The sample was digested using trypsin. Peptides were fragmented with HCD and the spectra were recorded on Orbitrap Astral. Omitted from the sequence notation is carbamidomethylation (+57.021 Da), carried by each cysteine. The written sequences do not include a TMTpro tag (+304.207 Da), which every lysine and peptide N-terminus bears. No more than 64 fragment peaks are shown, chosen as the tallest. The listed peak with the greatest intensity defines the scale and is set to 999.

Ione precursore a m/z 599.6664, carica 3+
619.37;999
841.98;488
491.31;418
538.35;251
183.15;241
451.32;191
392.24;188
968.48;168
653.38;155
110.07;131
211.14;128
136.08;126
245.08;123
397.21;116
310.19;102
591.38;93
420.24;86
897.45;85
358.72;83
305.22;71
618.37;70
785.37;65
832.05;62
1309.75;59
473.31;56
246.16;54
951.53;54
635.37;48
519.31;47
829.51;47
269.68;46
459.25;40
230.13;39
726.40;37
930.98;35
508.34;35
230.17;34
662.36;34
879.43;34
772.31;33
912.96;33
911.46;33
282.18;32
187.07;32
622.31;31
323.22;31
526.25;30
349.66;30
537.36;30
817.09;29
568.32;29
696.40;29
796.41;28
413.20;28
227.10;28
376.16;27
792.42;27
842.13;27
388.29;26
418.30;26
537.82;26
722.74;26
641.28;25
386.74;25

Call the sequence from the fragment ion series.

The precursor at m/z 599.6664, charge 3+, has a neutral mass of 1795.977 Da.

Reading from the C-terminal end, the y series starts at water plus a proton (19.018):
y1 451.32: +432.30 = K(+304.21)
y2 538.35: +87.03 = S
y3 653.38: +115.03 = D
y5 897.45: +244.07 = a gap consistent with D + E, or M(+15.99) + P
y6 968.48: +71.03 = A
What remains between the final y ion and the whole peptide (MH+)? 828.50 = an unassigned stretch

b fragments, read from the N-terminus, starting with one proton (1.007):
b1 392.24: +391.23 = S with the terminal +304.21
b2 491.31: +99.07 = V
b3 619.37: +128.06 = Q
b5 829.51: +210.14 = a gap consistent with L/I + P

Reading, N- to C-terminus: SVQ{210.14}A{244.07}DSK (unresolved stretches are given as masses).

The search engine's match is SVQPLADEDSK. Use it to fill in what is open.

PL weighs 210.137, for the gap of 210.14.
DE weighs 244.070, for the gap of 244.07.
The whole peptide comes to 1795.981 Da, against 1795.977 measured.

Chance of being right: 0.99
Annotation: 451.32: y1, 538.35: y2, 269.68: y2^2+, 653.38: y3, 897.45: y5, 968.48: y6, 392.24: b1, 491.31: b2, 619.37: b3, 829.51: b5, 635.37: y3-18, 879.43: y5-18, 473.31: b2-18, 591.38: a3, 183.15: internal-PL-28, 187.07: internal-AD, 211.14: internal-PL, 245.08: internal-DE, 282.18: internal-PLA, 397.21: internal-PLAD, 526.25: internal-PLADE, 641.28: internal-PLADED